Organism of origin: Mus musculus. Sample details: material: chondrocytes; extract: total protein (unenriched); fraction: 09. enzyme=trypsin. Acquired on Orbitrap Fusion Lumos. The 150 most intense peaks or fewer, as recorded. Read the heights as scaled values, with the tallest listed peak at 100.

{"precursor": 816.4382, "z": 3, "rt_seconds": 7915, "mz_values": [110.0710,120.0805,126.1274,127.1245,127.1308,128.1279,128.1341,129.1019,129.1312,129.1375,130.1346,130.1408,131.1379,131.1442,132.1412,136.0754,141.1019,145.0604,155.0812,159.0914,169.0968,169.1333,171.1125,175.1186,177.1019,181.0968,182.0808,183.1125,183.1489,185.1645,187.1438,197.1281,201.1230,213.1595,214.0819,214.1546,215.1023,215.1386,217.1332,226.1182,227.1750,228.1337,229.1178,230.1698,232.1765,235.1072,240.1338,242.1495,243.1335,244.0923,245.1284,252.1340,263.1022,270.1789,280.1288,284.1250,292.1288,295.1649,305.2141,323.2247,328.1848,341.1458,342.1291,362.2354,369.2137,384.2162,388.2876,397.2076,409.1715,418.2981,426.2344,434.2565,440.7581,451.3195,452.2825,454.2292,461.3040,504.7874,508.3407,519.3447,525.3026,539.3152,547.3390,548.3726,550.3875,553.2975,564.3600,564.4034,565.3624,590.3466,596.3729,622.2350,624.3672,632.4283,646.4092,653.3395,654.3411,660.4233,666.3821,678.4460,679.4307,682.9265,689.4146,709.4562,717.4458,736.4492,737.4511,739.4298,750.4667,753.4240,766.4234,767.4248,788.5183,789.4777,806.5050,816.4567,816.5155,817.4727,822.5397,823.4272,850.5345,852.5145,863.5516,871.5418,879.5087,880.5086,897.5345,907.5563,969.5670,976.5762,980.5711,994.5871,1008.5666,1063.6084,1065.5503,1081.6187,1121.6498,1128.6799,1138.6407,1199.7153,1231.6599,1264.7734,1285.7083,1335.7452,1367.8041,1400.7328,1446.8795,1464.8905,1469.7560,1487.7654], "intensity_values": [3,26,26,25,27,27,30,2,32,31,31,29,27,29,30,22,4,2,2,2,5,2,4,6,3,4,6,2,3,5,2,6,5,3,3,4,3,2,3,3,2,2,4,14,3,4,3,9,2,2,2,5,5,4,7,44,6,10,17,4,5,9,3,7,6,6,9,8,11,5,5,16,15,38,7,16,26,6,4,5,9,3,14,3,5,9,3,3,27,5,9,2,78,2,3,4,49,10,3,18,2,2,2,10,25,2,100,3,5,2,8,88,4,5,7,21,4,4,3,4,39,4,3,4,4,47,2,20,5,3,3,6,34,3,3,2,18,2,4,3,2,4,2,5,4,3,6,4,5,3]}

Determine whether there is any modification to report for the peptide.
Yes, the peptide bears a TMTpro tag on the N-terminus.

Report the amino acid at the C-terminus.
Tyrosine [Y].

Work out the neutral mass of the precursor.
The neutral mass is 2446.293 Da, from (m/z − 1.00728) × 3.

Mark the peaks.
- 182.0808: y1+ +Y
- 295.1649: y2+ +L
- 362.2354: b1+ +[+304.2071]-G
- 461.3040: b2+ +V
- 624.3672: b3+ +Y
- 737.4511: b4+ +I
- 850.5345: b5+ +I
- 907.5563: b6+ +G
- 994.5871: b7+ +S
- 1081.6187: b8+ +S
- 1138.6407: b9+ +G
- 1285.7083: b10+ +F
- 1400.7328: b11+ +D
- 1487.7654: b12+ +S
- 976.5762: b7-H2O+
- 1063.6084: b8-H2O+
- 1469.7560: b12-H2O+
- 596.3729: a3+
- 709.4562: a4+
- 822.5397: a5+
- 270.1789: internal LGV
- 284.1250: internal PAD
- 292.1288: internal SGF
- 369.2137: internal SIPA
- 397.2076: internal IPAD
- 454.2292: internal PADLG
- 553.2975: internal PADLGV
- 120.0805: imm(F)
- 136.0754: imm(Y)
- 305.2141: cleaved tag
- 126.1274: reporter
- 127.1245: reporter
- 127.1308: reporter
- 128.1279: reporter
- 128.1341: reporter
- 129.1312: reporter
- 129.1375: reporter
- 130.1346: reporter
- 130.1408: reporter
- 131.1379: reporter
- 131.1442: reporter
- 132.1412: reporter

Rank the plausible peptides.
[+304.2071]-GVYIIGSSGFDSIPADLGVLY, 99%

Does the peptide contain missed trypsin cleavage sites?
No missed sites.

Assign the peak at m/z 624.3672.
It is b3+ at m/z 624.3672: the first 3 residues (GVY), charge 1+.

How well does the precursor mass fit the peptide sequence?
The m/z calculates to 816.4392, so the error is -1.2 ppm.

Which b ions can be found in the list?
b1, b2, b3, b4, b5, b6, b7, b8, b9, b10, b11 and b12.